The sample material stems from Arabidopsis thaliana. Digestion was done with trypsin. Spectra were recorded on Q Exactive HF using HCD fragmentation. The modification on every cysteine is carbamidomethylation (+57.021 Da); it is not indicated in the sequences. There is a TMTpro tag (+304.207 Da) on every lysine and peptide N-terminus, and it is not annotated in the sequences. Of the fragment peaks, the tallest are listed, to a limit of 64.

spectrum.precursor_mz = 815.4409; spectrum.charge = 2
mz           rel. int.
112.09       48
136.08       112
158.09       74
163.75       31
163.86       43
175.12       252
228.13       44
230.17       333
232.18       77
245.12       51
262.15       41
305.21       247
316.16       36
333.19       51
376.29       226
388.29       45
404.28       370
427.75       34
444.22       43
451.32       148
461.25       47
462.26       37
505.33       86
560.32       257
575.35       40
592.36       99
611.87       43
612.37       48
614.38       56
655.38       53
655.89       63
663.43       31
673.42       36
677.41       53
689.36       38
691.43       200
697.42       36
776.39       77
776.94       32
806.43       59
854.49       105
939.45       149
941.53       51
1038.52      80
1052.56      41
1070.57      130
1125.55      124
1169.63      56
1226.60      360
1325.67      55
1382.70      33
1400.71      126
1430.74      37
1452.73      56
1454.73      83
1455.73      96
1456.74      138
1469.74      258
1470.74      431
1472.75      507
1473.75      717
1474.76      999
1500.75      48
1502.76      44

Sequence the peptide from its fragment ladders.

A precursor at m/z 815.4409 with charge 2+ means a neutral mass of 1628.867 Da.

y ions in order from the C-terminus, measured from water plus a proton (19.018):
y1 175.12: +156.10 = R
y2 262.15: +87.03 = S
y3 333.19: +71.04 = A
y4 461.25: +128.06 = Q
y5 560.32: +99.07 = V
y6 689.36: +129.04 = E
y7 776.39: +87.03 = S
y8 939.45: +163.06 = Y
y9 1038.52: +99.07 = V
y10 1125.55: +87.03 = S
y11 1226.60: +101.05 = T
How far from the last y ion to MH+? 403.27 = V with the terminal +304.21

We read the b series from the N-terminus, starting from a proton (1.007):
b1 404.28: +403.27 = V with the terminal +304.21
b2 505.33: +101.05 = T
b3 592.36: +87.03 = S
b4 691.43: +99.07 = V
b5 854.49: +163.06 = Y
b6 941.53: +87.04 = S
b7 1070.57: +129.04 = E
b8 1169.63: +99.06 = V

The sequence assigned to this spectrum is VTSVYSEVQASR, and its computed mass is 1628.869 Da.

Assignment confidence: 0.99
Fragment matches: 175.12 -> y(1), 262.15 -> y(2), 333.19 -> y(3), 461.25 -> y(4), 560.32 -> y(5), 689.36 -> y(6), 776.39 -> y(7), 939.45 -> y(8), 1038.52 -> y(9), 1125.55 -> y(10), 1226.60 -> y(11), 404.28 -> b(1), 505.33 -> b(2), 592.36 -> b(3), 691.43 -> b(4), 854.49 -> b(5), 941.53 -> b(6), 1070.57 -> b(7), 1169.63 -> b(8), 158.09 -> y(1)-NH3, 245.12 -> y(2)-NH3, 316.16 -> y(3)-NH3, 444.22 -> y(4)-NH3, 673.42 -> b(4)-H2O, 1052.56 -> b(7)-H2O, 376.29 -> a(1), 663.43 -> a(4), 806.43 -> parent-H2O 2+, 112.09 -> R-NH3 immonium, 136.08 -> Y immonium, 305.21 -> intact tag